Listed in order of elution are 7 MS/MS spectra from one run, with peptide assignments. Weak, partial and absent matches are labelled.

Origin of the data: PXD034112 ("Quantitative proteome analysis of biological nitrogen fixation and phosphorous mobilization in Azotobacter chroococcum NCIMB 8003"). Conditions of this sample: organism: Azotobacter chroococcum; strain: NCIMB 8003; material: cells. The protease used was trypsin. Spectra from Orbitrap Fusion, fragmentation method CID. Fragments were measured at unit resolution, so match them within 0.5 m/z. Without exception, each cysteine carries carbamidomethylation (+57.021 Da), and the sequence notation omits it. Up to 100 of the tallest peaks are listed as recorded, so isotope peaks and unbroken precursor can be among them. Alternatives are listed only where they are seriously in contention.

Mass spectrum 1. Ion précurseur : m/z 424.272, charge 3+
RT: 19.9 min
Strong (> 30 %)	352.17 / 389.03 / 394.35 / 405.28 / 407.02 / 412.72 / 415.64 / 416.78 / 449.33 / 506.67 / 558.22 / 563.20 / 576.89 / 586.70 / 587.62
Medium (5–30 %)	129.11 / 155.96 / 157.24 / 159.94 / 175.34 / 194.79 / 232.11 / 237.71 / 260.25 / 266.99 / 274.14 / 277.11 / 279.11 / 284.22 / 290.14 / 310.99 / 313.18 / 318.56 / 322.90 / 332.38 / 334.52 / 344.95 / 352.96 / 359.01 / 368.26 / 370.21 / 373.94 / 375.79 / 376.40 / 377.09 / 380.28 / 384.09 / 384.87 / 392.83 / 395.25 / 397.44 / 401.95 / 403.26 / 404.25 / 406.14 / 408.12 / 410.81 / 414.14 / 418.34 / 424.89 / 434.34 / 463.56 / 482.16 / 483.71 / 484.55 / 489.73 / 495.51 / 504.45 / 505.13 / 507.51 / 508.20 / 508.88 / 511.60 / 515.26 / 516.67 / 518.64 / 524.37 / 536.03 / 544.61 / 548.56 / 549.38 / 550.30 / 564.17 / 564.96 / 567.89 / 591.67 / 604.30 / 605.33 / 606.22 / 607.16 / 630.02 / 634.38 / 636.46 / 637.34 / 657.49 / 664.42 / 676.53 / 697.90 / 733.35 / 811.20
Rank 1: unidentified
Observed mass: 1269.794 Da

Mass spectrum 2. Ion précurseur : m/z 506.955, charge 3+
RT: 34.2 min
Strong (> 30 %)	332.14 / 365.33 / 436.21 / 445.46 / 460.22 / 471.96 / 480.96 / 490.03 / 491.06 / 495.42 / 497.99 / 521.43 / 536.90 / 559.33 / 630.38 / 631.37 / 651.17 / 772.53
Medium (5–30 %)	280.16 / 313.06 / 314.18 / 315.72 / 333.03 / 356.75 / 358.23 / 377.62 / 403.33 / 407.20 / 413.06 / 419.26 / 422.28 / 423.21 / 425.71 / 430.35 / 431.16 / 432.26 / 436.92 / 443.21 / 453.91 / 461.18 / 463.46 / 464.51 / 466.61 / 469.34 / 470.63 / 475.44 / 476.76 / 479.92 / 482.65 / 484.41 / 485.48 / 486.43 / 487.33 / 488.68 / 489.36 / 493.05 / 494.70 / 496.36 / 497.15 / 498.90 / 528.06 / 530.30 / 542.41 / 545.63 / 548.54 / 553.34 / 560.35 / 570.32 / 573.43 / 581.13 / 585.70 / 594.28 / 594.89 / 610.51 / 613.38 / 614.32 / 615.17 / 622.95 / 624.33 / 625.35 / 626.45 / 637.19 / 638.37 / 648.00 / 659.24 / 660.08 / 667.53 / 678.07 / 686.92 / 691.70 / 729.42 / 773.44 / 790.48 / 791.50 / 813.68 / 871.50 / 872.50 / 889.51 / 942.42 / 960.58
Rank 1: EGQKVTFVAVQGQK (confidence 98%)
Calculated monoisotopic mass: 1517.8202 Da; Observed mass: 1517.843 Da
Annotation:
mz,ion
630.38,y6
471.96,b9-H2O 2+
559.33,y5
445.46,b8 2+
332.14,y3
460.22,y4
480.96,b9 2+
365.33,y7 2+
521.43,b10-H2O 2+
631.37,y6 isotope
613.38,y6-NH3
489.36,y9 2+
443.21,b4
790.48,b7
461.18,y4 isotope
560.35,y5 isotope
729.42,y7
625.35,b6-H2O
960.58,b9
614.32,y6-NH3 isotope
791.50,b7 isotope
889.51,b8
622.95,b12 2+

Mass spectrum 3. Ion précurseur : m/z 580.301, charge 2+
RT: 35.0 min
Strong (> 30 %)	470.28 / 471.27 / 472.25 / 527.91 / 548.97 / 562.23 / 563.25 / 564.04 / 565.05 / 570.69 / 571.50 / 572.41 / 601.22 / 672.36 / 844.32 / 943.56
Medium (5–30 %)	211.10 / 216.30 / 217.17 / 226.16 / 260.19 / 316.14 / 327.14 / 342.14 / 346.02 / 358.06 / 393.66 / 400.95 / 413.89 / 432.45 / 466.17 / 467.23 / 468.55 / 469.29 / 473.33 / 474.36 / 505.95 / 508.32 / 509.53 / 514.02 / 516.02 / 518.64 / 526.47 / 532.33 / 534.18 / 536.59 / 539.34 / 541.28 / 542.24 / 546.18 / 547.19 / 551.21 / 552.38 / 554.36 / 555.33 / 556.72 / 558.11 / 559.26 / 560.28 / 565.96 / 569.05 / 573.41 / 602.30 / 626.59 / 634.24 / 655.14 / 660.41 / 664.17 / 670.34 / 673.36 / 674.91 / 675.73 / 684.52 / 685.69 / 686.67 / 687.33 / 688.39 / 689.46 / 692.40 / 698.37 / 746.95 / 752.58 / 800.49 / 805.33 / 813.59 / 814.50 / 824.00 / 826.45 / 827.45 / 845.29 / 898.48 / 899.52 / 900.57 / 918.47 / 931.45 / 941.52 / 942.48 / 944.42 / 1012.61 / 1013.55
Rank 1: EVMQAERPIS (confidence 99%)
Calculated monoisotopic mass: 1158.5703 Da; Observed mass: 1158.587 Da
Annotation:
mz,ion
571.50,precursor-H2O 2+
672.36,y6
472.25,y4
844.32,b7
527.91,b9 2+
601.22,y5
471.27,b8 2+ or b4-NH3
470.28,b4-H2O
541.28,b5-H2O
316.14,y3
473.33,y4 isotope
845.29,b7 isotope
800.49,y7
941.52,b8
688.39,b6
602.30,y5 isotope
342.14,b3-H2O
931.45,y8
673.36,y6 isotope
211.10,b2-H2O

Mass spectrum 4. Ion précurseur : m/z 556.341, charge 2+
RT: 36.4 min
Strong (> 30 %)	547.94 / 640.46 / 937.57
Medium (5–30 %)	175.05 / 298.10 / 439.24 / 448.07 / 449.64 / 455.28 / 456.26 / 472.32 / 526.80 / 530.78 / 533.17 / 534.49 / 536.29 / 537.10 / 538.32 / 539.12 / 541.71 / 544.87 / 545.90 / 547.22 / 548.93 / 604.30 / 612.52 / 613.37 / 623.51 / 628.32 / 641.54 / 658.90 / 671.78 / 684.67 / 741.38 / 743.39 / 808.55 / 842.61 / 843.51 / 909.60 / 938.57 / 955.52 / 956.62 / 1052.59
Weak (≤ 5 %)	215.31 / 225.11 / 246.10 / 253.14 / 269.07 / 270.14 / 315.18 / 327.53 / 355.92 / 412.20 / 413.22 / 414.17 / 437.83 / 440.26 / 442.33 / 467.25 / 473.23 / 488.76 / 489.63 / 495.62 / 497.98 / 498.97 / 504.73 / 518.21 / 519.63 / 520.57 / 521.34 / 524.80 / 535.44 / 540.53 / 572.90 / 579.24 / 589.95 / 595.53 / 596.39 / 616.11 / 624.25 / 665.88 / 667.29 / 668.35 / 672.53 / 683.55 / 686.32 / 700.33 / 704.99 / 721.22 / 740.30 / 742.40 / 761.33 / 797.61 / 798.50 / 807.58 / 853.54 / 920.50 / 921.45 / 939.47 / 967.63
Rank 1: RLTIGVPAER (confidence 99%)
Calculated monoisotopic mass: 1110.6509 Da; Observed mass: 1110.667 Da
Annotation:
mz,ion
640.46,b6
937.57,b9
547.22,precursor-H2O 2+
455.28,y4-NH3
641.54,b6 isotope
955.52,y9
612.52,a6
842.61,y8
472.32,y4
938.57,b9 isotope
175.05,y1
741.38,y7
956.62,y9 isotope
628.32,y6
808.55,b8
623.51,b6-NH3
843.51,y8 isotope
253.14,b2-NH3
742.40,y7 isotope
467.25,b4-NH3
473.23,y4 isotope

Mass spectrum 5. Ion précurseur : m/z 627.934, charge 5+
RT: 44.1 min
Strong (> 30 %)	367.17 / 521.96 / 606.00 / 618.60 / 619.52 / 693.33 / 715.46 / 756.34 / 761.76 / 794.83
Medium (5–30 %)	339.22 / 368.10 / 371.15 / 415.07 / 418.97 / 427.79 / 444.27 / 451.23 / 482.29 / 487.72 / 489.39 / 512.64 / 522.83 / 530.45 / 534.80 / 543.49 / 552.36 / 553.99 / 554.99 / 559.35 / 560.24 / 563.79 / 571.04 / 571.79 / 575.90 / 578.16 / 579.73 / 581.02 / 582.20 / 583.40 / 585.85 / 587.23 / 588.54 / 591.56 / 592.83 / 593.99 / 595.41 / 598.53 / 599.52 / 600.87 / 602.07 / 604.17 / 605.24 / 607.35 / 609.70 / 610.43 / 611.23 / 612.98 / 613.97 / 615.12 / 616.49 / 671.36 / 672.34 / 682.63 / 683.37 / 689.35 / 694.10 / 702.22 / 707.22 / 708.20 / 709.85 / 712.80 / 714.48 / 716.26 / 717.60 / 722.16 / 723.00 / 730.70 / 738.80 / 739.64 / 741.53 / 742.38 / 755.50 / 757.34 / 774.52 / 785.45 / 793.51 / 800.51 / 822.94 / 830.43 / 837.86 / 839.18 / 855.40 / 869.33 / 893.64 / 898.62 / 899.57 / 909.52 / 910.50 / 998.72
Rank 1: GGHDPYKVYAAYHEAVNHKEQPTVILAK (confidence 95%)
Calculated monoisotopic mass: 3134.5938 Da; Observed mass: 3134.634 Da
Annotation:
mz,ion
761.76,y20 3+
756.34,b20 3+
367.17,b4
794.83,b14 2+
774.52,y14 2+
543.49,y5
998.72,y9
839.18,y15 2+
368.10,b4 isotope
741.53,y7
444.27,y4
339.22,a4
683.37,y18 3+
371.15,y7 2+

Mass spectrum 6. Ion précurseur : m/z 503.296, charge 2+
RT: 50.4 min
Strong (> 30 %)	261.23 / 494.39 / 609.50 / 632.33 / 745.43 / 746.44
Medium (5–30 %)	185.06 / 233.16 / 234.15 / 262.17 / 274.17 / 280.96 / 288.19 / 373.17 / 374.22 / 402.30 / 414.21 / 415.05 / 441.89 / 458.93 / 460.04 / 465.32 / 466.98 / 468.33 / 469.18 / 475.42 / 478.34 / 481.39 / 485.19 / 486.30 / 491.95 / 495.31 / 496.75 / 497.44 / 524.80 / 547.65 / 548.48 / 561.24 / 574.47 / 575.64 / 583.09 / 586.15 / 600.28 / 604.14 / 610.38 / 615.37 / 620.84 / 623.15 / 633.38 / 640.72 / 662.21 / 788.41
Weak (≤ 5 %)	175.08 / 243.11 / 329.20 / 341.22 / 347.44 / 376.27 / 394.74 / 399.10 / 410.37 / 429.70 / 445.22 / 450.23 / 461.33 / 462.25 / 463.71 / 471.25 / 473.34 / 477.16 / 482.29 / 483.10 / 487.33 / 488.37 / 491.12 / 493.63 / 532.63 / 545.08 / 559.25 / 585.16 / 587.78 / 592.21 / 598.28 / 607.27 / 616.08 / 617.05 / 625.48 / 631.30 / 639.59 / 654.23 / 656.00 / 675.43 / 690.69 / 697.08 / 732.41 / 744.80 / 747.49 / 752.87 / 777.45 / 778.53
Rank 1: FLLETQVR (confidence 75%) / none of these (confidence 25%)
Observed mass: 1004.577 Da
Annotation:
mz,ion
745.43,y6
261.23,b2
494.39,precursor-H2O 2+
632.33,y5
746.44,y6 isotope
233.16,a2
633.38,y5 isotope
374.22,b3
485.19,b4-H2O or y4-H2O
274.17,y2
402.30,y3
732.41,b6
175.08,y1

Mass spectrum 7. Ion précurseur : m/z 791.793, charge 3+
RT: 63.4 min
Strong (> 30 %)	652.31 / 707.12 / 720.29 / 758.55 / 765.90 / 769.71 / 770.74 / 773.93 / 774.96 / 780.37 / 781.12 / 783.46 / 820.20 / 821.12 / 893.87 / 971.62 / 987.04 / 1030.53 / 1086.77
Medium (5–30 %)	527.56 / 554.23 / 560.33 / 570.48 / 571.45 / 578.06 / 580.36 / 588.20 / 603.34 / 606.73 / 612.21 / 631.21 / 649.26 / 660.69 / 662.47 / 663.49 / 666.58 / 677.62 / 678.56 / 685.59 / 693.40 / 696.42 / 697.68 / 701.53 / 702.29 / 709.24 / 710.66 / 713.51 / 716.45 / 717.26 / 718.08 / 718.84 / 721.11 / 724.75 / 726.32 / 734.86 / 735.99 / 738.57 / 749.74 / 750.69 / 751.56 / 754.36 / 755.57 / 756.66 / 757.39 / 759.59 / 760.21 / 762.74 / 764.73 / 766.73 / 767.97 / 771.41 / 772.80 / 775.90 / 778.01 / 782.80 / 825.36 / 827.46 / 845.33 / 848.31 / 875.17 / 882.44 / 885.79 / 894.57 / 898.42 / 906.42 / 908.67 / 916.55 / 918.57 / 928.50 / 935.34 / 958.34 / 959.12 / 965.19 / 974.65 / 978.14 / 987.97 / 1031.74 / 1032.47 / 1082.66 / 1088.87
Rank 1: no confident match
Observed mass: 2372.357 Da